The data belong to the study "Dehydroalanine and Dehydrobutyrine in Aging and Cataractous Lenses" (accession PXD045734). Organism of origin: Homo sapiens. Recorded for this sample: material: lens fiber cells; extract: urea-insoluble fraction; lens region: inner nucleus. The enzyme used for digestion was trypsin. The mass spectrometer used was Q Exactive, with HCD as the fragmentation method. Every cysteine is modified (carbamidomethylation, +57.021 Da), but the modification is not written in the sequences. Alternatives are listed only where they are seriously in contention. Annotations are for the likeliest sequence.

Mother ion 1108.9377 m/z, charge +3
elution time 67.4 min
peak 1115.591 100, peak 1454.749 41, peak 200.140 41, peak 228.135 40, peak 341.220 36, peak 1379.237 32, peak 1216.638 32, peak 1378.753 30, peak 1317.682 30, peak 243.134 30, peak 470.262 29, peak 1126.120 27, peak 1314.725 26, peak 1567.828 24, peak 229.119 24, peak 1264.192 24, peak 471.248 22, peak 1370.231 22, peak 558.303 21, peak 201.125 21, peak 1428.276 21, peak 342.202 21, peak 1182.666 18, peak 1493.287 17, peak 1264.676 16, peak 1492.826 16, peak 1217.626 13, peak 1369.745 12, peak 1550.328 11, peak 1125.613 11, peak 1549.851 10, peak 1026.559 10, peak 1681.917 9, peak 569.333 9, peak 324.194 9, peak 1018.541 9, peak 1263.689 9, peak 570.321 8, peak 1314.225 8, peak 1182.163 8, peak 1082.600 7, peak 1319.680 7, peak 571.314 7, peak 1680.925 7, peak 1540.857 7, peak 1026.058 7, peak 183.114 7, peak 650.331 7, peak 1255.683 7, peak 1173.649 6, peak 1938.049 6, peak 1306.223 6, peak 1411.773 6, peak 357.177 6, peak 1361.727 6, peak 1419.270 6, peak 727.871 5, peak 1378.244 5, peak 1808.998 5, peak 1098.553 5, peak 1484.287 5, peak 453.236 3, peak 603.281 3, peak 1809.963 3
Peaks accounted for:
650.331 y6
1018.541 y10
1115.591 y11 +P
558.303 y11^2+
1216.638 y12 +T
1317.682 y13 +T
1454.749 y14 +H
727.871 y14^2+
1567.828 y15 +I
1680.925 y16 +I
1808.998 y17 +Q
1938.049 y18 +Q(deam)
1026.058 y19^2+ +L
1082.600 y20^2+ +I
1126.120 y21^2+ +S
1182.666 y22^2+ +I
1264.192 y23^2+ +Y
1314.725 y24^2+ +T
1378.753 y25^2+ +Q
1428.276 y26^2+ +V
1492.826 y27^2+ +E
228.135 b2 +NL
341.220 b3 +L
470.262 b4 +E
569.333 b5 +V
1098.553 y11-17
1549.851 y15-18
1173.649 y22-18^2+
1255.683 y23-17^2+
1306.223 y24-17^2+
1369.745 y25-18^2+
1370.231 y25-17^2+
1419.270 y26-18^2+
1484.287 y27-17^2+
1540.857 y28-17^2+
324.194 b3-17
453.236 b4-17
1379.237 b25-17^2+
200.140 a2
183.114 internal-IS-18
201.125 internal-IS
229.119 internal-EV
243.134 internal-LE
342.202 internal-LEV
357.177 internal-EVQ
1026.559 y19^2+ M+1
1681.917 y16 M+1
Candidate sequences:
1. NLLEVQTYISILQ(deam)QIIHTTPPASIVTSGMR	55%
2. NLLEVQTYISILQQ(deam)IIHTTPPASIVTSGMR	40%
Same sequence; the site is what is uncertain.
Protein match: Filensin (BFSP1, Q12934) | Protein positions: 179-208 | Protein's organism: Homo sapiens